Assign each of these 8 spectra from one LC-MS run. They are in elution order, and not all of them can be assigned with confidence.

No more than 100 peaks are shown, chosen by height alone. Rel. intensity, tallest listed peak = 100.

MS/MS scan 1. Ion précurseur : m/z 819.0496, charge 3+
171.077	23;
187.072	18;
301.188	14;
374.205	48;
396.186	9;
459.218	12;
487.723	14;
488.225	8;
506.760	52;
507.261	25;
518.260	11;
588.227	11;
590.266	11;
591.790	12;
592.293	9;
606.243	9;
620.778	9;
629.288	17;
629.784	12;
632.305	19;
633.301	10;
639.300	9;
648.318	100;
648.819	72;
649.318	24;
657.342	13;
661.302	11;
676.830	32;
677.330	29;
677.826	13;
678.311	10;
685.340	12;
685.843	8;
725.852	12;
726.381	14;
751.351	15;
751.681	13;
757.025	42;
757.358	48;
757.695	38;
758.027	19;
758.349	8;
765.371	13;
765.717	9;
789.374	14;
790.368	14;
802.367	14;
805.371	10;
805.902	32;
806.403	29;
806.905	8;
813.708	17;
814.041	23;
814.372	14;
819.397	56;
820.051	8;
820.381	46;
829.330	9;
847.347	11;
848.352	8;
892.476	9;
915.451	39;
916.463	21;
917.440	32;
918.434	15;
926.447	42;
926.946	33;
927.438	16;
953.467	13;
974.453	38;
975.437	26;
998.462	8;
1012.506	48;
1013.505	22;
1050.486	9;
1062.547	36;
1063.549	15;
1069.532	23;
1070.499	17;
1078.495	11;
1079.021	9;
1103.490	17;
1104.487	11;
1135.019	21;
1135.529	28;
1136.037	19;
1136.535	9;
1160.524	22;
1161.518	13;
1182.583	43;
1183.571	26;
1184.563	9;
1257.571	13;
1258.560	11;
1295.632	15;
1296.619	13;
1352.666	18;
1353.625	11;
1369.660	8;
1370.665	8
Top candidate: GEP[Oxidation]GPQGHAGAQGP[Oxidation]P[Oxidation]GPP[Oxidation]GINGSP[Oxidation]GGK, probability 0.20; GEPGP[Oxidation]QGHAGAQGP[Oxidation]P[Oxidation]GPP[Oxidation]GINGSP[Oxidation]GGK, probability 0.15
Same sequence; the site is what is uncertain.
Interpreted peaks, taking the likeliest candidate: 374.205: y4; 518.260: y6; 632.305: y7; 915.451: y10; 1012.506: y11; 506.760: y11 2+; 1069.532: y12; 1182.583: y13; 591.790: y13 2+; 1295.632: y14; 648.318: y14 2+; 1352.666: y15; 676.830: y15 2+; 757.025: y25 3+; 187.072: b2; 975.437: b11; 1103.490: b12; 1160.524: b13; 171.077: P[Oxidation]G internal; 507.261: y11 2+ M+1; 592.293: y13 2+ M+1; 648.819: y14 2+ M+1; 649.318: y14 2+ M+2; 677.330: y15 2+ M+1; 677.826: y15 2+ M+2; 757.358: y25 3+ M+1; 757.695: y25 3+ M+2; 758.027: y25 3+ M+3; 1013.505: y11 M+1; 1104.487: b12 M+1; 1161.518: b13 M+1

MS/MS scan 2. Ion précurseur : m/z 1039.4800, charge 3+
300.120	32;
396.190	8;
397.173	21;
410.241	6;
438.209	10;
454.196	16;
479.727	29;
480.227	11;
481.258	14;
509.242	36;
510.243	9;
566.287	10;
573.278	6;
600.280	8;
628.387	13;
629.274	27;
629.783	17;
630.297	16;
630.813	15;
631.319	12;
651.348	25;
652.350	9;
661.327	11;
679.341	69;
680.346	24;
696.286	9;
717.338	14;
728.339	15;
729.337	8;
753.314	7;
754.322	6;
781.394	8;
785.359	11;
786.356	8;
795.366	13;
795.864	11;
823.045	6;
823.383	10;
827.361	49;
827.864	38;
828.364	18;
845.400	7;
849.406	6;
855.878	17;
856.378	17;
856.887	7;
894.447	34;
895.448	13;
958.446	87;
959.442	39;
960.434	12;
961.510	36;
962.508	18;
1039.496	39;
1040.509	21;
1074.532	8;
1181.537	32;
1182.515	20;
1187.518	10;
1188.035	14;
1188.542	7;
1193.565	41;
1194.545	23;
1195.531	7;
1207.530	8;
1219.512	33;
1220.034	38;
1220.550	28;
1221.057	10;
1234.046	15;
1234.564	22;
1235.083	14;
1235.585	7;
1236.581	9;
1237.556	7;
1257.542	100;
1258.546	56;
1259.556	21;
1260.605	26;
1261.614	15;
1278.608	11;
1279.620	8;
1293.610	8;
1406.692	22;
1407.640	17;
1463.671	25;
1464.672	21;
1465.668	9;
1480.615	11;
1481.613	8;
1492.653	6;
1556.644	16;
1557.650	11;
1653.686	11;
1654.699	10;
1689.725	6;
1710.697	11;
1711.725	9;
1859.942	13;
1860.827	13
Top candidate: GLP[Oxidation]GPP[Oxidation]GAP[Oxidation]GPQGFQGPP[Oxidation]GEP[Oxidation]GEP[Oxidation]GASGPM[Oxidation]GPR, probability 0.65
Interpreted peaks: 573.278: y5; 630.297: y6; 717.338: y7; 845.400: y9; 958.446: y10; 479.727: y10 2+; 1257.542: y13; 629.274: y13 2+; 1556.644: y16; 1653.686: y17; 827.361: y17 2+; 855.878: y18 2+; 1219.512: y25 2+; 679.341: b8; 849.406: b10; 1074.532: b12; 1278.608: b14; 1406.692: b15; 1463.671: b16; 781.394: y9-CH4SO; 894.447: y10-CH4SO; 795.366: y17-CH4SO 2+; 661.327: b8-H2O; 1260.605: b14-H2O; 651.348: a8; 300.120: P[Oxidation]GE internal; 396.190: P[Oxidation]GPQ internal; 397.173: PP[Oxidation]GE internal; 600.280: P[Oxidation]GPQGF internal; 480.227: y10 2+ M+1; 652.350: a8 M+1; 680.346: b8 M+1; 795.864: y17-CH4SO 2+ M+1; 827.864: y17 2+ M+1; 828.364: y17 2+ M+2; 856.378: y18 2+ M+1; 895.448: y10-CH4SO M+1; 959.442: y10 M+1; 1258.546: y13 M+1; 1259.556: y13 M+2; 1261.614: b14-H2O M+1; 1279.620: b14 M+1; 1464.672: b16 M+1; 1465.668: b16 M+2; 1557.650: y16 M+1; 1654.699: y17 M+1

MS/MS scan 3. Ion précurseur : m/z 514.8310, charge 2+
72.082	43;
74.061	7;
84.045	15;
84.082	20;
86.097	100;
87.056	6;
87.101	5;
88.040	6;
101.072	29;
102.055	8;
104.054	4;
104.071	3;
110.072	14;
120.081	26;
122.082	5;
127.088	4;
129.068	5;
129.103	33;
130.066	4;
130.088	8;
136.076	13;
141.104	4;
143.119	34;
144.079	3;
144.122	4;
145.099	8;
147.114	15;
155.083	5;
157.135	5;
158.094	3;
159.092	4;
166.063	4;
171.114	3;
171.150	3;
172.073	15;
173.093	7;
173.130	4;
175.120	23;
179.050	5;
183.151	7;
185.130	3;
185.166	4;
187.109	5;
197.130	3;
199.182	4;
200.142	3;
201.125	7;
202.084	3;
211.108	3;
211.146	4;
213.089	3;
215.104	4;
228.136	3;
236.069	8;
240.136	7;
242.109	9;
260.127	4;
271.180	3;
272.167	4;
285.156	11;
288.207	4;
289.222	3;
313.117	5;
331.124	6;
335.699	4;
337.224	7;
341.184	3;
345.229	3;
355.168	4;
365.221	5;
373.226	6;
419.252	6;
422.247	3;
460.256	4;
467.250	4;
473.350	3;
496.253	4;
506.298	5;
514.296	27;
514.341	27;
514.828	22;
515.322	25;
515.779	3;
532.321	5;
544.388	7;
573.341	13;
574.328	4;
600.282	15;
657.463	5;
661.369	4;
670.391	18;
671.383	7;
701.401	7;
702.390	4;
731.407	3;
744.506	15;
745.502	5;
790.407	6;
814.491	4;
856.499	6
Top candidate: NGLSLAALK[Methyl]K, probability 0.75
Interpreted peaks: 147.114: y1; 289.222: y2; 473.350: y4; 544.388: y5; 657.463: y6; 744.506: y7; 172.073: b2; 285.156: b3; 129.103: y1-H2O; 130.088: y1-NH3; 355.168: b4-NH3; 87.056: a1; 144.079: a2; 514.828: parent 2+; 84.082: imm K-NH3; 86.097: imm L/I; 87.101: imm L/I M+1

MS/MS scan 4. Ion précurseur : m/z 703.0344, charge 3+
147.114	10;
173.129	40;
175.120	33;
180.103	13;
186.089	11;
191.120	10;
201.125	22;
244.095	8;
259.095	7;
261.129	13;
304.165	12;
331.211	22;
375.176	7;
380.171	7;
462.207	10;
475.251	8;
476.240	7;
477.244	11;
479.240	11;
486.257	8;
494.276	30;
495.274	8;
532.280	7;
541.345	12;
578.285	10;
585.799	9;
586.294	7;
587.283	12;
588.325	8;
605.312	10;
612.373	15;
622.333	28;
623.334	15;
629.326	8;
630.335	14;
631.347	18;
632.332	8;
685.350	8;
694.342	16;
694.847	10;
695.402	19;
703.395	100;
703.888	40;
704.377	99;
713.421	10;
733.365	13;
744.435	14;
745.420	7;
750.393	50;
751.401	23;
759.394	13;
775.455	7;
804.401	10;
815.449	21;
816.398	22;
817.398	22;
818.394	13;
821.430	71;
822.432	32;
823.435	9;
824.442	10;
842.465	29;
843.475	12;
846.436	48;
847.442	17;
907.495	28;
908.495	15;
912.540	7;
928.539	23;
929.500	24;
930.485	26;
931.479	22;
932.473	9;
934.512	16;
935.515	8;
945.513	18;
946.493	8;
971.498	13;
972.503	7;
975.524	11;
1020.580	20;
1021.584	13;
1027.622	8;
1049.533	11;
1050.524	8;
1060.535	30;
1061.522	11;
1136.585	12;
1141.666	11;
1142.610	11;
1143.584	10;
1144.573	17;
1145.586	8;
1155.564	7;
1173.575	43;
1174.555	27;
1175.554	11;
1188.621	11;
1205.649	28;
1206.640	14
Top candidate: LAK[Methyl]VDATEESDLAQQYGVR, probability 0.70; LAKVD[Methyl]ATEESDLAQQYGVR, probability 0.15
Same sequence; the site is what is uncertain.
Interpreted peaks, taking the likeliest candidate: 175.120: y1; 331.211: y3; 494.276: y4; 622.333: y5; 750.393: y6; 821.430: y7; 934.512: y8; 1049.533: y9; 1136.585: y10; 612.373: b6; 713.421: b7; 842.465: b8; 971.498: b9; 486.257: b9 2+; 1173.575: b11; 587.283: b11 2+; 477.244: y4-NH3; 605.312: y5-NH3; 733.365: y6-NH3; 804.401: y7-NH3; 695.402: b7-H2O; 1155.564: b11-H2O; 578.285: b11-H2O 2+; 623.334: y5 M+1; 751.401: y6 M+1; 822.432: y7 M+1; 823.435: y7 M+2; 843.475: b8 M+1; 935.515: y8 M+1; 972.503: b9 M+1

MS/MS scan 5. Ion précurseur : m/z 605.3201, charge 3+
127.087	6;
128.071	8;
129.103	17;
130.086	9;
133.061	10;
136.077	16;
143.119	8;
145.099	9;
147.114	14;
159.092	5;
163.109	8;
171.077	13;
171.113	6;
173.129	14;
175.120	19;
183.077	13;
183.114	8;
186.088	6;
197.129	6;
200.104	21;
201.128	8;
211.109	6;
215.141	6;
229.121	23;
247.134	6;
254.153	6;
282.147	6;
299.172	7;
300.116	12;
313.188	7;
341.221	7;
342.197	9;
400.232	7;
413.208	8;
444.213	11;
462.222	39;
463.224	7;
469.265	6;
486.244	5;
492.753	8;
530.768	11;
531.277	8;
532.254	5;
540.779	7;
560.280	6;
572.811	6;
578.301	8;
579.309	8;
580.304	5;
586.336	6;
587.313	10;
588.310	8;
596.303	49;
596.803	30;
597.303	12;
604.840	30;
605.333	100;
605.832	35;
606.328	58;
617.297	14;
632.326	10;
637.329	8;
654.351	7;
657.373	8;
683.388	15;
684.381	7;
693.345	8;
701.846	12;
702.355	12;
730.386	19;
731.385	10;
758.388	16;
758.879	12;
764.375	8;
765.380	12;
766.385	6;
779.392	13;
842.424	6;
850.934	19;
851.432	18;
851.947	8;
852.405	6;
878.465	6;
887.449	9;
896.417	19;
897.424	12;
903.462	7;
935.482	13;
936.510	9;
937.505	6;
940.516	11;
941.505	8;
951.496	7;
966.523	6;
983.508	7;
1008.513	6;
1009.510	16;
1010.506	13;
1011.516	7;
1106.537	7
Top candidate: IGQLEEQLEQEAK[Methyl]ER, probability 0.20; IGQLEEQLEQEAKE[Methyl]R, probability 0.05; IGQLEEQLEQE[Methyl]AKER, probability 0.05; IGQLEEQLE[Methyl]QEAKER, probability 0.05
Same sequence; the site is what is uncertain.
Interpreted peaks, taking the likeliest candidate: 175.120: y1; 903.462: y7; 572.811: y9 2+; 637.329: y10 2+; 701.846: y11 2+; 758.388: y12 2+; 850.934: y14 2+; 171.113: b2; 299.172: b3; 693.345: y11-NH3 2+; 842.424: y14-NH3 2+; 282.147: b3-NH3; 143.119: a2; 851.432: y14 2+ M+1

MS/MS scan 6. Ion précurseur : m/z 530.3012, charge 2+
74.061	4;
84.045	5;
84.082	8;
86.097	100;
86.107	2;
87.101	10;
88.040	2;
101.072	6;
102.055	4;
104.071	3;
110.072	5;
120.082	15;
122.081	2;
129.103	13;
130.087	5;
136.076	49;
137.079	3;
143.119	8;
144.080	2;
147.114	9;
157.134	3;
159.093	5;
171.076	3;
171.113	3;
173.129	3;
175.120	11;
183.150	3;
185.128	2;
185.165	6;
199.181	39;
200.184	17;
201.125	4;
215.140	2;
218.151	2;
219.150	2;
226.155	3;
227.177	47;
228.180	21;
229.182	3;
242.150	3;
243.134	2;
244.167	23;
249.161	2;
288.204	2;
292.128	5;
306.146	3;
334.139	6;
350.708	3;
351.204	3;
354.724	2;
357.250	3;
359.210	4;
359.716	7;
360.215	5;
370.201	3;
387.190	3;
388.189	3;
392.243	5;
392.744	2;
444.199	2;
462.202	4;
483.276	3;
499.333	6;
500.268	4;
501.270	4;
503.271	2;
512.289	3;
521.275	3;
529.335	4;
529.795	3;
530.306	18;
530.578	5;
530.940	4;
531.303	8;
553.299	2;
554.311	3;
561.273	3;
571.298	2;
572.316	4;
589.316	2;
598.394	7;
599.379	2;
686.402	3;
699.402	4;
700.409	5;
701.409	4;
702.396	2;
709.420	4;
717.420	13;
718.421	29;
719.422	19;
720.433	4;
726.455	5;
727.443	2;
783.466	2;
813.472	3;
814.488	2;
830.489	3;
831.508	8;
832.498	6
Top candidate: [Formyl]-AAYQVAALPK, probability 0.90
Interpreted peaks: 147.114: y1; 244.167: y2; 357.250: y3; 499.333: y5; 598.394: y6; 726.455: y7; 171.076: b2; 334.139: b3; 462.202: b4; 561.273: b5; 129.103: y1-H2O; 130.087: y1-NH3; 226.155: y2-H2O; 709.420: y7-NH3; 306.146: a3; 242.150: VAA internal; 84.045: imm Q-NH3; 84.082: imm K-NH3; 86.097: imm L/I; 101.072: imm Q; 136.076: imm Y; 87.101: imm L/I M+1; 137.079: imm Y M+1

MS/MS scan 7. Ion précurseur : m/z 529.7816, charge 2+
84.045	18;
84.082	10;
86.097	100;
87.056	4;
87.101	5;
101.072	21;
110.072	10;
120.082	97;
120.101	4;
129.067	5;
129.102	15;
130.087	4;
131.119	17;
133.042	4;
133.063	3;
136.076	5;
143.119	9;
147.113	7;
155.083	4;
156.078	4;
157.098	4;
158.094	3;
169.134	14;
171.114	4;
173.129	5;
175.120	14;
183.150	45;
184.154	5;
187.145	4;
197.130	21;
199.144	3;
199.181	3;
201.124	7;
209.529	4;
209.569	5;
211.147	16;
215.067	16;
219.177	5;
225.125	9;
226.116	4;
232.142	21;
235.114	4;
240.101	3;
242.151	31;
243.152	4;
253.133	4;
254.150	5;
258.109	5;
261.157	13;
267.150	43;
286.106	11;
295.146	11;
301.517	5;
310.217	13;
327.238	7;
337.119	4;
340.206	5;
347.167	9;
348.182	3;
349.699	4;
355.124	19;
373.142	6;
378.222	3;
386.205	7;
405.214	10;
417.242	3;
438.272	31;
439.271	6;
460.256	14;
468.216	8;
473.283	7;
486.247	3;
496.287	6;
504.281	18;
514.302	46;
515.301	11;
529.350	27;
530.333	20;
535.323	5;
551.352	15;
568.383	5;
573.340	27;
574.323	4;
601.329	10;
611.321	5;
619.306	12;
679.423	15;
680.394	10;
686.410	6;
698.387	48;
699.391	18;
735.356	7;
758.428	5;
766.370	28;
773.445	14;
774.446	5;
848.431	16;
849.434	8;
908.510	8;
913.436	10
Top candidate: [Formyl]-EGASILLDGR, probability 0.85
Interpreted peaks: 175.120: y1; 232.142: y2; 347.167: y3; 460.256: y4; 573.340: y5; 686.410: y6; 773.445: y7; 215.067: b2; 286.106: b3; 373.142: b4; 158.094: y1-NH3; 378.222: y7-H2O 2+; 355.124: b4-H2O; 468.216: b5-H2O; 258.109: a3; 84.045: imm E-H2O; 86.097: imm L/I; 87.101: imm L/I M+1; 774.446: y7 M+1

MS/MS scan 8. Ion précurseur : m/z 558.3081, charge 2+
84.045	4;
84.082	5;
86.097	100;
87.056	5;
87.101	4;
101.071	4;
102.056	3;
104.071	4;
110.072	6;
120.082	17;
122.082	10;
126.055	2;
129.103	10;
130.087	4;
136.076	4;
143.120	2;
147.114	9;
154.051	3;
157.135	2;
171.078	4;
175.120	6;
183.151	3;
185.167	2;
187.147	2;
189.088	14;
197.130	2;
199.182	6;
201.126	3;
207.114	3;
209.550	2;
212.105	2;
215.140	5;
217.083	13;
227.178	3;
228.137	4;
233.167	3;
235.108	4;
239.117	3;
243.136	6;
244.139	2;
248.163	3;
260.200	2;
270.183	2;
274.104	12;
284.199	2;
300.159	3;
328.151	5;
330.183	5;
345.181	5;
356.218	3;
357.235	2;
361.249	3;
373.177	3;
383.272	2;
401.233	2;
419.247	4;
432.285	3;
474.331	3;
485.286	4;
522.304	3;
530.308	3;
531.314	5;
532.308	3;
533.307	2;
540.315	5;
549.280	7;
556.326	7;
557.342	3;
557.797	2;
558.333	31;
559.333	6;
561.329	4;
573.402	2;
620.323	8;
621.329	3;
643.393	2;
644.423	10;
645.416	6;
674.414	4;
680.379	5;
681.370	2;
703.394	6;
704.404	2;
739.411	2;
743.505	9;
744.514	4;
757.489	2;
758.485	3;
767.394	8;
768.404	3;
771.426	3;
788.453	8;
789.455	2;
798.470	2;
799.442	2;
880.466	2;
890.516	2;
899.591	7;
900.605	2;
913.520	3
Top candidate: [Formyl]-DALNIETAIK, probability 0.70
Interpreted peaks: 147.114: y1; 260.200: y2; 432.285: y4; 561.329: y5; 674.414: y6; 788.453: y7; 328.151: b3; 129.103: y1-H2O; 130.087: y1-NH3; 771.426: y7-NH3; 300.159: a3; 84.045: imm E-H2O; 84.082: imm K-NH3; 86.097: imm L/I; 87.056: imm N; 102.056: imm E; 87.101: imm L/I M+1; 789.455: y7 M+1

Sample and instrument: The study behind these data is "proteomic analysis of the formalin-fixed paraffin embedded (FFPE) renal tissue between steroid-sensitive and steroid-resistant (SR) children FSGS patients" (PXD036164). Organism: Homo sapiens. Conditions of this sample: material: kidney biopsy, formalin-fixed paraffin-embedded; clinical group: focal segmental glomerulosclerosis (children). Proteolysis: trypsin. How were the spectra acquired? On Q Exactive HF, using HCD.